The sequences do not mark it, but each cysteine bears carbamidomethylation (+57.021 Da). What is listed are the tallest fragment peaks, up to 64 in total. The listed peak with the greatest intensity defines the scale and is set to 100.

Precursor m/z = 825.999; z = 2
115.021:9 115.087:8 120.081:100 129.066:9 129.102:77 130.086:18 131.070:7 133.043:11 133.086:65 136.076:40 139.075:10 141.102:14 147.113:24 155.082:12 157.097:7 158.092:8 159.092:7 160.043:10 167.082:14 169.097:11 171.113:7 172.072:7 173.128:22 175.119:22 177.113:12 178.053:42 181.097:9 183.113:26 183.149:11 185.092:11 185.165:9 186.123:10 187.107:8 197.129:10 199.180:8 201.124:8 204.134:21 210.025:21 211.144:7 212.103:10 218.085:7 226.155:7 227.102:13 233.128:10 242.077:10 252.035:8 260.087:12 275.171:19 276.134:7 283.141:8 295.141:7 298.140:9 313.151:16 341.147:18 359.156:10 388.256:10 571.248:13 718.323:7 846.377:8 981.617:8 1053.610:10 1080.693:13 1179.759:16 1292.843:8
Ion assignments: 129.10 -> y1-H2O | 147.11 -> y1 | 204.13 -> y2 | 275.17 -> y3 | 130.09 -> y1-NH3 | 341.15 -> b4-H2O | 1179.76 -> y11 | 1080.69 -> y10 | 260.09 -> b3 | 359.16 -> b4 | 1053.61 -> b10 | 242.08 -> b3-H2O | 186.12 -> y2-H2O | 388.26 -> y4 | 981.62 -> y9 | 1292.84 -> y12 | 187.11 -> y2-NH3
Best hit: GDSVIVVLRNPLLAGK (confidence 99%)
Monoisotopic mass: 1649.9828 Da
Bond coverage: 10 of 15
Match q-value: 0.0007
Observed mass: 1649.983 Da

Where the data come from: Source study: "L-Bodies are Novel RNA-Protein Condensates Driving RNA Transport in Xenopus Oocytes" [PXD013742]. The sample was obtained from Xenopus laevis. Formaldehyde cross-linked oocyte lysate, Sephacryl S400 size-exclusion, immunoprecipitation of void fractions, tryptic digestion, C18 Sep-Pak desalting; 90 min reversed-phase C18 gradient on Agilent 1200 HPLC with Q Exactive Plus. Sample details: material: oocyte lysate, cross-linked, size-exclusion void-volume fractions; time: stage II oocyte. Cleaved with trypsin.